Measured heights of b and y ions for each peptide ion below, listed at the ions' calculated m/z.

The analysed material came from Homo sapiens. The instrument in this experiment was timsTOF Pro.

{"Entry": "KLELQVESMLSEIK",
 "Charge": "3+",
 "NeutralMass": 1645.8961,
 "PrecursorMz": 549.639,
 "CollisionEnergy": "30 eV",
 "peaks": [[260.197,48,"y2"],[306.689,45,"b5^2"],[371.229,35,"b3"],[389.239,25,"y3"],[404.218,54,"y7^2"],[476.271,33,"y4"],[484.313,35,"b4"],[518.273,39,"y9^2"],[589.356,75,"y5"],[612.372,55,"b5"],[711.440,37,"b6"],[720.396,34,"y6"],[807.428,100,"y7"],[840.483,29,"b7"],[927.515,23,"b8"],[936.471,21,"y8"],[1058.555,16,"b9"]]}

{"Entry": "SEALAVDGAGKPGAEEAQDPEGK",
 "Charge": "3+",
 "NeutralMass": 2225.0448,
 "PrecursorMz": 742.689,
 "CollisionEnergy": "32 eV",
 "peaks": [[217.082,45,"b2"],[288.119,57,"b3"],[401.203,43,"b4"],[430.230,50,"y4"],[472.240,61,"b5"],[545.257,22,"y5"],[571.309,46,"b6"],[614.278,36,"y12^2"],[673.315,16,"y6"],[678.326,66,"y13^2"],[686.336,28,"b7"],[706.836,100,"y14^2"],[742.355,50,"y15^2"],[743.357,86,"b8"],[744.352,46,"y7"],[770.866,39,"y16^2"],[814.394,79,"b9"],[828.379,54,"y17^2"],[873.395,66,"y8"],[877.913,78,"y18^2"],[913.432,52,"y19^2"],[969.974,26,"y20^2"],[999.511,21,"b11"],[1002.437,27,"y9"],[1005.492,44,"y21^2"],[1227.549,31,"y12"]]}

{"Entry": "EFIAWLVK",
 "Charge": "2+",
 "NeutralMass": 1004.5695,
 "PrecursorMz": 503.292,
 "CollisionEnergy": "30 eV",
 "peaks": [[246.181,25,"y2"],[359.265,96,"y3"],[390.202,27,"b3"],[545.345,27,"y4"],[616.382,100,"y5"],[729.466,34,"y6"],[876.534,21,"y7"]]}

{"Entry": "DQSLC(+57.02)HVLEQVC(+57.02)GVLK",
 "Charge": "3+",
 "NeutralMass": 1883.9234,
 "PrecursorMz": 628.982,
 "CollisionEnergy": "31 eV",
 "peaks": [[260.197,58,"y2"],[331.125,66,"b3"],[416.287,42,"y4"],[541.750,97,"b9^2"],[576.317,100,"y5"],[641.353,54,"y11^2"],[675.386,44,"y6"],[721.368,87,"y12^2"],[735.329,46,"b12^2"],[777.910,89,"y13^2"],[803.444,62,"y7"],[821.426,89,"y14^2"],[840.367,54,"b7"],[932.487,52,"y8"],[953.451,62,"b8"],[1045.571,98,"y9"],[1082.494,78,"b9"],[1144.639,52,"y10"]]}